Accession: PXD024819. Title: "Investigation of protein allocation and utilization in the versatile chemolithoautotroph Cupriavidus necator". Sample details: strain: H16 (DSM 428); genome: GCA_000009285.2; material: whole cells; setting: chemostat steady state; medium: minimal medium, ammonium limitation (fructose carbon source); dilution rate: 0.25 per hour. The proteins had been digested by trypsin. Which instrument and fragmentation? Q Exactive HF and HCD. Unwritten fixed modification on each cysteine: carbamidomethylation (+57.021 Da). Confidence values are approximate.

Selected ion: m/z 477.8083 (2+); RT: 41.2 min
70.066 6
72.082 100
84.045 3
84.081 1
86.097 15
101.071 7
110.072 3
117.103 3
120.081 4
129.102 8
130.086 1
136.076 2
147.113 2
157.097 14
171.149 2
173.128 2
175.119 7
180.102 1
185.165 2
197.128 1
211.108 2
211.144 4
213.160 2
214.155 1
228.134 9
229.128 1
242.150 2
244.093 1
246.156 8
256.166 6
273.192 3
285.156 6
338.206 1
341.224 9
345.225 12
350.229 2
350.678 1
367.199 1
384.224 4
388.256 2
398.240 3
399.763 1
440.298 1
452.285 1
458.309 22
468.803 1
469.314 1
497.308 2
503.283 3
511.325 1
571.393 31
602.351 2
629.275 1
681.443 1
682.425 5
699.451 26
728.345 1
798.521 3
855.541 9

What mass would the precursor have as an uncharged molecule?
The neutral mass is 953.602 Da, from (m/z − 1.00728) × 2.

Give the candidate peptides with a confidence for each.
  VGVQLLVAR: near certain, 99%

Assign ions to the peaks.
72.082 -> imm. V, 84.045 -> imm. Q-NH3, 86.097 -> imm. L/I, 101.071 -> imm. Q, 129.102 -> a2, 157.097 -> b2, 175.119 -> y1, 185.165 -> internal-LV-CO, 213.160 -> internal-LV, 214.155 -> internal-QL-CO, 228.134 -> internal-VQ, 229.128 -> y2-NH3, 242.150 -> internal-QL, 246.156 -> y2, 256.166 -> b3, 285.156 -> internal-GVQ, 345.225 -> y3, 350.229 -> y6++, 367.199 -> b4-NH3, 384.224 -> b4, 398.240 -> internal-GVQL, 399.763 -> y7++, 440.298 -> y4-H2O, 458.309 -> y4, 468.803 -> precursor-H2O++, 469.314 -> a5, 497.308 -> b5, 571.393 -> y5, 682.425 -> y6-NH3, 699.451 -> y6, 798.521 -> y7, 855.541 -> y8

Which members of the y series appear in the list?
y1, y2, y3, y4, y5, y6, y7 and y8.

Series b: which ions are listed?
b2, b3, b4 and b5.

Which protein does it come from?
Glycolate oxidase iron-sulfur subunit (glcF, Q0K749), residues 203 to 211.

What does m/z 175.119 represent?
m/z 175.119 is identified as y1, representing the last residue (R), charge 1+.